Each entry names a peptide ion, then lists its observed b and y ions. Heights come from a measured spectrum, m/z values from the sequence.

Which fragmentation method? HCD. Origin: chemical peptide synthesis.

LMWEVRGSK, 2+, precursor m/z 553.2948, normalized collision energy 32
147.11 / 4 (y1)
234.14 / 1 (y2)
245.13 / 13 (b2)
291.17 / 3 (y3)
338.19 / 1 (y6 2+)
408.22 / 2 (b6 2+)
431.23 / 44 (y7 2+)
447.27 / 5 (y4)
480.24 / 1 (b8 2+)
496.75 / 31 (y8 2+)
546.34 / 23 (y5)
560.25 / 2 (b4)
675.38 / 35 (y6)
815.42 / 1 (b6)
861.46 / 100 (y7)
872.44 / 1 (b7)
959.48 / 3 (b8)
992.50 / 17 (y8)

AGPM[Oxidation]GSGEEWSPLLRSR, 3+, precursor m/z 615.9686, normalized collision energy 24
129.07 / 4 (b2)
175.12 / 2 (y1)
226.12 / 5 (b3)
371.24 / 2 (y6 2+)
373.15 / 13 (b4)
414.76 / 2 (y7 2+)
430.18 / 5 (b5)
507.80 / 9 (y8 2+)
517.21 / 3 (b6)
572.32 / 8 (y9 2+)
636.84 / 3 (y10 2+)
665.35 / 24 (y11 2+)
708.87 / 24 (y12 2+)
737.38 / 100 (y13 2+)
810.89 / 25 (y14 2+)
859.42 / 15 (y15 2+)

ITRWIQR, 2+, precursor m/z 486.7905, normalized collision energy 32
175.12 / 100 (y1)
215.14 / 19 (b2)
303.18 / 12 (y2)
371.24 / 23 (b3)
379.72 / 10 (y5 2+)
416.26 / 16 (y3)
557.32 / 18 (b4)
602.34 / 59 (y4)
670.40 / 36 (b5)
798.46 / 62 (b6)

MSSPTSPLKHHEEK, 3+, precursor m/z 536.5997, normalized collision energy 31
147.11 / 5 (y1)
219.08 / 19 (b2)
276.16 / 9 (y2)
306.11 / 3 (b3)
340.16 / 3 (y5 2+)
405.20 / 4 (y3)
509.28 / 11 (y8 2+)
542.26 / 9 (y4)
552.79 / 16 (y9 2+)
602.30 / 1 (b11 2+)
603.32 / 14 (y10 2+)
651.84 / 90 (y11 2+)
666.82 / 2 (b12 2+)
679.32 / 11 (y5)
695.36 / 79 (y12 2+)
731.34 / 1 (b13 2+)
738.88 / 100 (y13 2+)
807.41 / 4 (y6)
920.49 / 1 (y7)
1017.55 / 13 (y8)
1104.58 / 4 (y9)
1205.63 / 3 (y10)
1302.68 / 1 (y11)

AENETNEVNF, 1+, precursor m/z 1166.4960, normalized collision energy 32
201.09 / 40 (b2)
280.13 / 22 (y2)
315.13 / 70 (b3)
379.20 / 8 (y3)
444.17 / 61 (b4)
545.22 / 42 (b5)
659.26 / 27 (b6)
788.31 / 100 (b7)
887.37 / 17 (b8)

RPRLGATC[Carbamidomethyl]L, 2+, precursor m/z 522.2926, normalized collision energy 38
132.10 / 25 (y1)
254.16 / 15 (b2)
290.69 / 6 (b5 2+)
292.13 / 71 (y2)
326.21 / 6 (b6 2+)
376.73 / 25 (b7 2+)
393.18 / 8 (y3)
410.26 / 4 (b3)
444.24 / 9 (y8 2+)
456.75 / 46 (b8 2+)
651.40 / 4 (b6)
752.45 / 5 (b7)
790.42 / 14 (y7)
887.48 / 100 (y8)

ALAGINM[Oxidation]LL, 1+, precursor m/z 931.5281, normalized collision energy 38
132.10 / 3 (y1)
185.13 / 75 (b2)
245.19 / 11 (y2)
256.17 / 27 (b3)
313.19 / 100 (b4)
392.22 / 9 (y3)
426.27 / 12 (b5)
506.26 / 4 (y4)
540.31 / 10 (b6)
687.35 / 8 (b7)

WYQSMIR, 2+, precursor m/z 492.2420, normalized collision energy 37
175.12 / 51 (y1)
288.20 / 12 (y2)
350.15 / 4 (b2)
419.24 / 10 (y3)
506.28 / 57 (y4)
634.33 / 100 (y5)
797.40 / 97 (y6)

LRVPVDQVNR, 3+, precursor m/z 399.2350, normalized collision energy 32
175.12 / 20 (y1)
185.13 / 3 (b3 2+)
233.66 / 10 (b4 2+)
270.19 / 27 (b2)
289.16 / 31 (y2)
340.71 / 2 (b6 2+)
369.26 / 100 (b3)
388.23 / 35 (y3)
466.31 / 3 (b4)
516.29 / 30 (y4)
541.81 / 1 (y9 2+)
565.38 / 20 (b5)
631.32 / 35 (y5)
680.41 / 20 (b6)
730.38 / 2 (y6)
808.47 / 5 (b7)